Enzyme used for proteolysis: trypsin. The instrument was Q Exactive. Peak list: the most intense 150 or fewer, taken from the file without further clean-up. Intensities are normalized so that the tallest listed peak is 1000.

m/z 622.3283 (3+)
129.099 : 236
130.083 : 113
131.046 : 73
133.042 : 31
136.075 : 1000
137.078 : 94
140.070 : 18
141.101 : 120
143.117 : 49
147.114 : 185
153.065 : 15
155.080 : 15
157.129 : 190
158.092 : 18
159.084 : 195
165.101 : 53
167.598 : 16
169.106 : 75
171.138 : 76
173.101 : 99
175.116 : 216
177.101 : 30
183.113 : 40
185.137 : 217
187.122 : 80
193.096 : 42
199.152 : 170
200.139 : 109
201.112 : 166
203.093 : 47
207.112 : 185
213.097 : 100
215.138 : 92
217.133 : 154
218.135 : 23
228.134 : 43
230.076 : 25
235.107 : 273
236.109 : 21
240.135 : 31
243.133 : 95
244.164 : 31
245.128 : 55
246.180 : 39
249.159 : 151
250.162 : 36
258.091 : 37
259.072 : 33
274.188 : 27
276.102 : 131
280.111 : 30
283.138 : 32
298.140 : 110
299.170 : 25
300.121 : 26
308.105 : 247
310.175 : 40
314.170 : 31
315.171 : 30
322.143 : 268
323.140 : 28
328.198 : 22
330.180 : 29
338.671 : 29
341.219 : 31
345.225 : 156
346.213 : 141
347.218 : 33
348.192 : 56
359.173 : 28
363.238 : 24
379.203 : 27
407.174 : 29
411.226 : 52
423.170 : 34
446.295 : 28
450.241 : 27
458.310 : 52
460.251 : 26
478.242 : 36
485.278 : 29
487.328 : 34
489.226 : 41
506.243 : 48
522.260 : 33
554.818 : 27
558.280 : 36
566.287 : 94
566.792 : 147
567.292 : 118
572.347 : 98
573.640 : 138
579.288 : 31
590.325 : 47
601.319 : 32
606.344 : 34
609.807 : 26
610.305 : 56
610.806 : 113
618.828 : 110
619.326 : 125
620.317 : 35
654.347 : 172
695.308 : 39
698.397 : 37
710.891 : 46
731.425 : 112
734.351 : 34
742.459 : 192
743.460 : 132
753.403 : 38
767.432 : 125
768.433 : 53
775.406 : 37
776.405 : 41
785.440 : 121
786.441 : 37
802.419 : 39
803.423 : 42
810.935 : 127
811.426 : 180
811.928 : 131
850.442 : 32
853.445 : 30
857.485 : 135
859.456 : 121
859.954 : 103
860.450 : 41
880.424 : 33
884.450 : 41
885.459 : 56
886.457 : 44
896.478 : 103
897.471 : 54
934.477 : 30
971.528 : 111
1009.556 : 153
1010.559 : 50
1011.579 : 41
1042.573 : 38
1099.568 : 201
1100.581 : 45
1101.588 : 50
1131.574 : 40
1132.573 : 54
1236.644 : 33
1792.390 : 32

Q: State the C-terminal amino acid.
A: Arginine, symbol R.

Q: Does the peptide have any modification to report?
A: Modifications to report: none.

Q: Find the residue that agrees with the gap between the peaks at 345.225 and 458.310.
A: Measured gap 113.085 versus residue mass 113.084: a match to leucine or isoleucine (L/I).

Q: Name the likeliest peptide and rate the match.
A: FPAELAHGANNGLDIAVR (very high, 99%)

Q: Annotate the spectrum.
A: y1 = 175.12, y2 = 274.19, y3 = 345.23, y4 = 458.31, y8 = 857.49, y9 = 971.53, y10 = 1042.57, y12 = 1236.64, y12^2+ = 618.83, y13^2+ = 654.35, y14^2+ = 710.89, y15^2+ = 775.41, y16^2+ = 810.94, y17^2+ = 859.46, b2 = 245.13, y1-NH3 = 158.09, y3-NH3 = 328.20, y12-NH3^2+ = 610.31, y16-NH3^2+ = 802.42, y17-H2O^2+ = 850.44, a2 = 217.13, a2 13C = 218.14, y12^2+ 13C = 619.33, y17^2+ 13C = 859.95, y17^2+ 13C2 = 860.45